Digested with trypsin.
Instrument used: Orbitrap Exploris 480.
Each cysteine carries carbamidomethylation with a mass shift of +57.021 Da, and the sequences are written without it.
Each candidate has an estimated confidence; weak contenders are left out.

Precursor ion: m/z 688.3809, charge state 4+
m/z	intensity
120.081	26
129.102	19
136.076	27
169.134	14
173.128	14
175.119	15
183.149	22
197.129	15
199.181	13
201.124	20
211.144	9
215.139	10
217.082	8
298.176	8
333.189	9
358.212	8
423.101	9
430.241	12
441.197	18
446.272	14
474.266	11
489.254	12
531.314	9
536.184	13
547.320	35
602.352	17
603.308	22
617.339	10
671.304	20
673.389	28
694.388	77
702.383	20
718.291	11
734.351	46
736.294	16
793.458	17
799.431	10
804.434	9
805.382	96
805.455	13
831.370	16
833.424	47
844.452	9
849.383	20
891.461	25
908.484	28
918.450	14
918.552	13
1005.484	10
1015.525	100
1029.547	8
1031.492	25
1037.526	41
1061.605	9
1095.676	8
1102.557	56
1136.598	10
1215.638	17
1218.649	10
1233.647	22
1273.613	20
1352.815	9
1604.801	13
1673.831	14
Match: LIDKDKVVAIIGSYGSSLSMAAGDIVK [0.90]
Modified residues: none
Formula: C122H208N30O39S
Calculated monoisotopic mass: 2749.4936 Da
Share of listed intensity explained: 12%
Residues the ladder does not order: L1-I10, I11-S13, Y14-L18, G23-K27
Ion assignments:
m/z 531.314: y5
m/z 602.352: y6
m/z 673.389: y7
m/z 804.434: y8
m/z 891.461: y9
m/z 1095.676: b10
m/z 1352.815: b13
m/z 129.102: y1-18
m/z 199.181: a2
m/z 136.076: imm. Y